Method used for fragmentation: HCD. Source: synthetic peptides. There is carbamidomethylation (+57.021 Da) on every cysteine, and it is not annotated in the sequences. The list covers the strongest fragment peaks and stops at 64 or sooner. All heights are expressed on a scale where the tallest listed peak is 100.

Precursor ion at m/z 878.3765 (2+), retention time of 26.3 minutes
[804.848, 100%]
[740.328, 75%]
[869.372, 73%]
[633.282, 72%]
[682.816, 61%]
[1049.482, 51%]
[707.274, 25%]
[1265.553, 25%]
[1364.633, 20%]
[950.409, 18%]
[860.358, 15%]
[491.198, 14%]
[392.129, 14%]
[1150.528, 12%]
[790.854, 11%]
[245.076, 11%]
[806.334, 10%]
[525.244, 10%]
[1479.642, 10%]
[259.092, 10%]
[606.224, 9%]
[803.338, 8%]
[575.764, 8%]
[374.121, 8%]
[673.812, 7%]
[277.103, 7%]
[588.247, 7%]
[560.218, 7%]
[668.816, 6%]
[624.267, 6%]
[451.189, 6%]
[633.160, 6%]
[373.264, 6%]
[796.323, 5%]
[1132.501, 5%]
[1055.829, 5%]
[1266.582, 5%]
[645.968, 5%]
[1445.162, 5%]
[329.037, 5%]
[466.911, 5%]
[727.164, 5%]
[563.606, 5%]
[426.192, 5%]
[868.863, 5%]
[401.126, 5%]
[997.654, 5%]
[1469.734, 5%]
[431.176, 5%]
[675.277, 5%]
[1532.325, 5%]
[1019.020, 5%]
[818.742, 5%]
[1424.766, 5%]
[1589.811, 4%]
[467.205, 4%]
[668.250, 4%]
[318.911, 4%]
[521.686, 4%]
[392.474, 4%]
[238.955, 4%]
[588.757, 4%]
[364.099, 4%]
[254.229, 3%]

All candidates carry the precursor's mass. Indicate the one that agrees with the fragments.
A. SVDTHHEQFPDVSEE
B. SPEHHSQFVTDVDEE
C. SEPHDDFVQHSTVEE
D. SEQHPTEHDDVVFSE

B

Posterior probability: 0.99
Matched peaks: int(DE) = 245.08, y2-18 = 259.09, y2 = 277.10, y3-18 = 374.12, y3 = 392.13, int(TDVD) = 431.18, b4 = 451.19, y4 = 491.20, b9^2 = 525.24, b10^2 = 575.76, b5 = 588.25, y5 = 606.22, b11-18^2 = 624.27, b11^2 = 633.28, b12-18^2 = 673.81, b6 = 675.28, b12^2 = 682.82, y6 = 707.27, b13^2 = 740.33, b14-17^2 = 796.32, b7 = 803.34, b14^2 = 804.85, y7 = 806.33, prec-18^2 = 869.37, b8 = 950.41, b9 = 1049.48, b10-18 = 1132.50, b10 = 1150.53, b11 = 1265.55, b12 = 1364.63, b13 = 1479.64